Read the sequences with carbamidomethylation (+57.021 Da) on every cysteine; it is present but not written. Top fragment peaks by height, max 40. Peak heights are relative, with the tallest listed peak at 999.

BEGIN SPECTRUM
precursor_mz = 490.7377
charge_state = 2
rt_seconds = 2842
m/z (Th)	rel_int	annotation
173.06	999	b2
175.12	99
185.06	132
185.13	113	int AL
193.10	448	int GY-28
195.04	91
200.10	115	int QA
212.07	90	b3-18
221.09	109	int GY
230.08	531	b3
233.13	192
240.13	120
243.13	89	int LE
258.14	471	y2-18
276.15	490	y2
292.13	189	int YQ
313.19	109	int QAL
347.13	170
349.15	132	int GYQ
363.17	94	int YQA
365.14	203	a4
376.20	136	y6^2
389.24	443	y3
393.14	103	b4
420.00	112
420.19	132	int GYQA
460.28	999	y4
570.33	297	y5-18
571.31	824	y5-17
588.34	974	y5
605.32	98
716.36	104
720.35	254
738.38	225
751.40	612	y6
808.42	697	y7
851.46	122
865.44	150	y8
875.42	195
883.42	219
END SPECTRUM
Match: DGGYQALEK
Confidence in the match: near certain, 99%
Calculated monoisotopic mass: 979.4611 Da | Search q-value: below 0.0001 | From protein: NADH-quinone oxidoreductase subunit F (nuoF, O66841) | Protein's organism: Aquifex aeolicus | Observed mass: 979.461 Da

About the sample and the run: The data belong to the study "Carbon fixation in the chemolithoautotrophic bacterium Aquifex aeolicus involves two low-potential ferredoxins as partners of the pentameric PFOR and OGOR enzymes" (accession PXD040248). Material from Aquifex aeolicus was analysed. Experimental condition: strain: VF5; material: cells; medium: SME mineral medium with thiosulfate under H2/CO2; time: late exponential phase; extract: total protein extract (5% SDS), S-Trap digestion. Proteolytic enzyme: trypsin. Measured on Q Exactive (HCD).